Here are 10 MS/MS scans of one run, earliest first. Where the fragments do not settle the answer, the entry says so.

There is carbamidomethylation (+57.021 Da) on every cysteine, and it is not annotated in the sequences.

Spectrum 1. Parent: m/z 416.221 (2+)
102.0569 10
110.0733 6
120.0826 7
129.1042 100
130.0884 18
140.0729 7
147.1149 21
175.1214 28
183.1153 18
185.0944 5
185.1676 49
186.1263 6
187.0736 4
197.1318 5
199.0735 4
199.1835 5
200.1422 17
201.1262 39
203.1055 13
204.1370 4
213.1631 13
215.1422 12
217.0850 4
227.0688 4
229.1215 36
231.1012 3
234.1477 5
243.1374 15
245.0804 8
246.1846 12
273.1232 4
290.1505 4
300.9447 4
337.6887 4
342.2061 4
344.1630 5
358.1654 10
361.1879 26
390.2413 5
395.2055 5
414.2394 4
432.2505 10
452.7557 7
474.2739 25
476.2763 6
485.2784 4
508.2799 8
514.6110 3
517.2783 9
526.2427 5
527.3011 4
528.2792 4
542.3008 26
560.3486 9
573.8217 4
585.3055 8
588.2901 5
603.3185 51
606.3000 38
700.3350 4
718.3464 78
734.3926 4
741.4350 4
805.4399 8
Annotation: 175.1214: y(1) +R | 290.1505: y(2) +D | 361.1879: y(3) +A | 474.2739: y(4) +I | 603.3185: y(5) +E | 718.3464: y(6) +D | 229.1215: b(2) +ID | 358.1654: b(3) +E | 273.1232: y(2)-NH3 | 344.1630: y(3)-NH3 | 585.3055: y(5)-H2O | 700.3350: y(6)-H2O | 201.1262: a(2) | 102.0569: imm(E)
Match: IDEIADR - 95%
Likely also present: VLEVAKPGM[Oxidation]TGK (3+, m/z 415.91): 147.1149: y(1) | 204.1370: y(2) | 213.1631: b(2) | 342.2061: b(3) | 606.3000: y(6) | 734.3926: y(7) | 805.4399: y(8)

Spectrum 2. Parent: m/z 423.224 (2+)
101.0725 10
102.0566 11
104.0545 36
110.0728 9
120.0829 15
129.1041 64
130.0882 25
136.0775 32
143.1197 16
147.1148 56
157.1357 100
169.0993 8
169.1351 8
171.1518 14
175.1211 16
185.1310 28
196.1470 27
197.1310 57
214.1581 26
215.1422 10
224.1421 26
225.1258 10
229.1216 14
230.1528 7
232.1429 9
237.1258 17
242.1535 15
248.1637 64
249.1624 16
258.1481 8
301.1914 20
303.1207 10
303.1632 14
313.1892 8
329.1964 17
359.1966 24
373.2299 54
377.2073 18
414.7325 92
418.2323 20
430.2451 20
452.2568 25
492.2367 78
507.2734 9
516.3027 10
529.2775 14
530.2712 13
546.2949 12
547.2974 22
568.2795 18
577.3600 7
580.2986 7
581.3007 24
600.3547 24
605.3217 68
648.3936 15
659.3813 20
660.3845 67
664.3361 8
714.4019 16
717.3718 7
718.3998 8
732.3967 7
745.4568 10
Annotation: 175.1211: y(1) +R | 232.1429: y(2) +G | 329.1964: y(3) +P | 430.2451: y(4) +T | 600.3547: y(6) +GL | 714.4019: y(7) +N | 104.0545: imm(M)
Match: MNGLTPGR - 90%

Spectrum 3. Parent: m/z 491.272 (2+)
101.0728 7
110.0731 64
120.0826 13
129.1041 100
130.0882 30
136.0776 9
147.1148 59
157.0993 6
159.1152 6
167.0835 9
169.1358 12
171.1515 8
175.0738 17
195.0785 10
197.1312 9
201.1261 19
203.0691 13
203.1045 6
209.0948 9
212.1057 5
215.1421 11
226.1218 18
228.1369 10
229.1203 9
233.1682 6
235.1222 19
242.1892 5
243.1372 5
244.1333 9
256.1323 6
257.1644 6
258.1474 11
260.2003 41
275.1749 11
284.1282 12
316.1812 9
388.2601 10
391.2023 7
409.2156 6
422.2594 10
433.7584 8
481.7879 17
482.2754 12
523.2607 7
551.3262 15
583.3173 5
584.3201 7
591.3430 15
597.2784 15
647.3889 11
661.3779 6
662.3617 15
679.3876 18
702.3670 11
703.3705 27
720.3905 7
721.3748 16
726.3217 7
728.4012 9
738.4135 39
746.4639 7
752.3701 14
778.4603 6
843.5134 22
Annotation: 147.1148: y(1) +K | 260.2003: y(2) +L | 591.3430: y(5) +TET | 738.4135: y(6) +F | 433.7584: y(7)++ +K | 244.1333: b(2) +DK | 391.2023: b(3) +F | 129.1041: y(1)-H2O | 130.0882: y(1)-NH3 | 242.1892: y(2)-H2O | 226.1218: b(2)-H2O | 409.2156: b(7)-H2O++ | 120.0826: imm(F)
Match: DKFTETLK - 85%

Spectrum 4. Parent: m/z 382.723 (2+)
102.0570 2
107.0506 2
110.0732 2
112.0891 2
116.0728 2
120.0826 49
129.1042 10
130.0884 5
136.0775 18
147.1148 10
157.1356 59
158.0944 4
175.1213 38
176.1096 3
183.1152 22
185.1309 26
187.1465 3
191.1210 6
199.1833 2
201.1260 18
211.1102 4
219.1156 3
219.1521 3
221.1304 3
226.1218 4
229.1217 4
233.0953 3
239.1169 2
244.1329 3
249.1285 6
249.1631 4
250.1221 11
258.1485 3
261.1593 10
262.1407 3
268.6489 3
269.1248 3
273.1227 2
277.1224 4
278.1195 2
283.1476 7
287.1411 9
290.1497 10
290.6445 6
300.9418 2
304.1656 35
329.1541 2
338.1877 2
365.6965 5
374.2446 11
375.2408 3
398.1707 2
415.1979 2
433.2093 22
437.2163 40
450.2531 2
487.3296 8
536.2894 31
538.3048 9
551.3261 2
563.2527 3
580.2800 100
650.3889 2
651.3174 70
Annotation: no assignments
Match: unassigned

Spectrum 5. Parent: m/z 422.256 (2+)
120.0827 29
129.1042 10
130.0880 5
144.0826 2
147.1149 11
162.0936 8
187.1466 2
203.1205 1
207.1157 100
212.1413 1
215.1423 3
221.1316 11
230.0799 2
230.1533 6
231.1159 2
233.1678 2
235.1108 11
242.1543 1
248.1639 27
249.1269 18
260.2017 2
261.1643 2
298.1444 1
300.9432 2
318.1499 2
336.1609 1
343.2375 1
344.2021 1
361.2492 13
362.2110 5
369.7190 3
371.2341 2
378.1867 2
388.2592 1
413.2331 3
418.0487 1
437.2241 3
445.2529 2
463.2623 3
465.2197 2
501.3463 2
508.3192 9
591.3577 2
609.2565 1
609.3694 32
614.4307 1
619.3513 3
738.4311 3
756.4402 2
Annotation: 147.1149: y(1) +K | 260.2017: y(2) +L | 388.2592: y(3) +Q | 501.3463: y(4) +L | 614.4307: y(5) +L | 230.0799: b(2) +DN | 129.1042: y(1)-H2O | 130.0880: y(1)-NH3 | 371.2341: y(3)-NH3
Match: DNLLQLK - 90%
Likely also present: SFTFITK (2+, m/z 422.24): 235.1108: b(2) | 248.1639: y(2) | 336.1609: b(3) | 361.2492: y(3) | 508.3192: y(4) | 609.3694: y(5) | 756.4402: y(6)

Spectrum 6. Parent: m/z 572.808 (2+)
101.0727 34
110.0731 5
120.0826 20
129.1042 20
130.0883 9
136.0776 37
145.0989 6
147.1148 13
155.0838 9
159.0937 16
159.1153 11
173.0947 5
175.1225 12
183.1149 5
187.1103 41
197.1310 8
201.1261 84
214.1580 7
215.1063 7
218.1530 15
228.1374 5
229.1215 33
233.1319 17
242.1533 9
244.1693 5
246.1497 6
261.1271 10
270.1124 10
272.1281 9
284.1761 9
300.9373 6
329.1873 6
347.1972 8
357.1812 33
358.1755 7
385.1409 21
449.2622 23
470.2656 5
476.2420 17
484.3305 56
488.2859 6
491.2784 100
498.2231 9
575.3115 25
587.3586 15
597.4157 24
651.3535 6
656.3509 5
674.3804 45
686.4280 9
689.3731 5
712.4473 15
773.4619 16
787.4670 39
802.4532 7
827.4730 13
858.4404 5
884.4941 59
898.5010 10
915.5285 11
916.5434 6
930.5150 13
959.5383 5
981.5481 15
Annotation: 175.1225: y(1) +R | 484.3305: y(4) +PVI | 597.4157: y(5) +I | 712.4473: y(6) +D | 827.4730: y(7) +D | 884.4941: y(8) +G | 981.5481: y(9) +P | 491.2784: y(9)++ | 261.1271: b(2) +YP | 233.1319: a(2) | 270.1124: int. PGD | 385.1409: int. PGDD | 498.2231: int. PGDDI | 136.0776: imm(Y)
Match: YPGDDIPVIR - 90%
Likely also present: DLQIVVEEAK (2+, m/z 572.33): 147.1148: y(1) | 218.1530: y(2) | 229.1215: b(2) | 347.1972: y(3) | 357.1812: b(3) | 470.2656: b(4) | 476.2420: y(4) | 575.3115: y(5) | 674.3804: y(6) | 787.4670: y(7) | 915.5285: y(8)

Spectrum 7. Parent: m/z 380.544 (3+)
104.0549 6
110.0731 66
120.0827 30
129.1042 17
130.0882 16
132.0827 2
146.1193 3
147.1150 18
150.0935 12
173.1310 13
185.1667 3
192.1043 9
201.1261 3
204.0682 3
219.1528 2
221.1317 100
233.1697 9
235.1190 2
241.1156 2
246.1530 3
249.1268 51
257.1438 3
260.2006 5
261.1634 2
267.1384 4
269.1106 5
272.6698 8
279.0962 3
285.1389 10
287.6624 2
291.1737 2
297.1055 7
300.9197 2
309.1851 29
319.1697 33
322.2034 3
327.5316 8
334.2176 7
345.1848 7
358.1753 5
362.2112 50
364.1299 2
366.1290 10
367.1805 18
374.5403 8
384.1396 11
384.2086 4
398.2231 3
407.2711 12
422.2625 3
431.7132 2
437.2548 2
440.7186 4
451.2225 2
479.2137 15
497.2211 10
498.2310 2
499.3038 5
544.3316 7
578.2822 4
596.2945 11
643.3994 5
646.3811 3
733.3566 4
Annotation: no assignments
Match: no confident match

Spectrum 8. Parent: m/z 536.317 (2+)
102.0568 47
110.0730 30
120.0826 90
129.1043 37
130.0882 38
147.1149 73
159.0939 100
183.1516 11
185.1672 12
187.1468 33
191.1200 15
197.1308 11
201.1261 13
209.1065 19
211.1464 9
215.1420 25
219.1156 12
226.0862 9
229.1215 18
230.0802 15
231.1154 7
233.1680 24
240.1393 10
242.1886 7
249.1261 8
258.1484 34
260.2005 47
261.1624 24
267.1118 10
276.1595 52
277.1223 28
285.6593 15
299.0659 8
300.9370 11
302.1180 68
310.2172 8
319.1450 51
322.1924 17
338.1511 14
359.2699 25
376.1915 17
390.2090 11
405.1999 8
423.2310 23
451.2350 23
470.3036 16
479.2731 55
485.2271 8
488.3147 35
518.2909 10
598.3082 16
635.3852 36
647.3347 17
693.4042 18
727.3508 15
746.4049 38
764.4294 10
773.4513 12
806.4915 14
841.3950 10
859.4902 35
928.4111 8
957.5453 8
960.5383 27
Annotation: 147.1149: y(1) +K | 359.2699: y(3) +IV | 488.3147: y(4) +E | 230.0802: b(2) +DN | 130.0882: y(1)-NH3 | 470.3036: y(4)-H2O
Match: DNIQLEIVK - 30%

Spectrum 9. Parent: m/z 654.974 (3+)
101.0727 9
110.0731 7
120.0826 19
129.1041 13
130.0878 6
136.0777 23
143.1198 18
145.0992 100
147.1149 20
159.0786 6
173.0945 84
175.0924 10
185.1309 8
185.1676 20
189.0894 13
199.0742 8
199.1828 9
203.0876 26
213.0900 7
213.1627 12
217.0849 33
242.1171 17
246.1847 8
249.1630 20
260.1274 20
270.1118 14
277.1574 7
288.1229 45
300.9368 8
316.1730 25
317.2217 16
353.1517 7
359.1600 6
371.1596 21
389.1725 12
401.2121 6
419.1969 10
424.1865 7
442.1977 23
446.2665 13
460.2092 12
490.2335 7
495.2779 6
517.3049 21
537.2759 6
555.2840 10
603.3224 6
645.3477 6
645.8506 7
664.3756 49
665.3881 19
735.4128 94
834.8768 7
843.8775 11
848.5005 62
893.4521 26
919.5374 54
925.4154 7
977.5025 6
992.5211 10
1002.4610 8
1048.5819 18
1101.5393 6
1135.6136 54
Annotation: 1002.4610: y(8) | 843.8775: y(14)++ | 925.4154: y(15)++ +Y | 277.1574: b(2) +LY | 834.8768: y(14)-H2O++ | 249.1630: a(2) | 110.0731: imm(H) | 120.0826: imm(F) | 136.0777: imm(Y)
Match: LYEDGFHVCNVFYGSR - 25%

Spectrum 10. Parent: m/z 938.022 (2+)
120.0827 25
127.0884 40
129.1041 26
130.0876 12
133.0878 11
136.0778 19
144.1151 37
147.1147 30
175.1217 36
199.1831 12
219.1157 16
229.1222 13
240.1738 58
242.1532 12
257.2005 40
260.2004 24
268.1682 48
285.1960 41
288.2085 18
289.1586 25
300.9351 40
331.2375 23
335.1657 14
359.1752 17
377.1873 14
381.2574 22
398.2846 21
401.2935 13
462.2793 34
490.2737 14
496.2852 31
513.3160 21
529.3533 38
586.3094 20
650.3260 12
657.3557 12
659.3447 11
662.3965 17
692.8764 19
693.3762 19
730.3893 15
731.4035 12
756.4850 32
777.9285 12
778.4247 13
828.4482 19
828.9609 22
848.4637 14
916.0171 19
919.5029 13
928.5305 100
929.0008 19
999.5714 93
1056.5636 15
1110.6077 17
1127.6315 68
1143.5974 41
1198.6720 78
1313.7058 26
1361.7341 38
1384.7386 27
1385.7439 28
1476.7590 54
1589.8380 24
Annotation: no assignments
Match: unassigned

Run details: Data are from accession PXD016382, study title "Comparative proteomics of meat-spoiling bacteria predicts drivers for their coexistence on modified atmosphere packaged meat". Sample conditions: material: bacterial cells; medium: meat simulation medium; time: exponential growth phase. The enzyme used for digestion was trypsin. Which instrument and fragmentation? Q Exactive HF-X and HCD.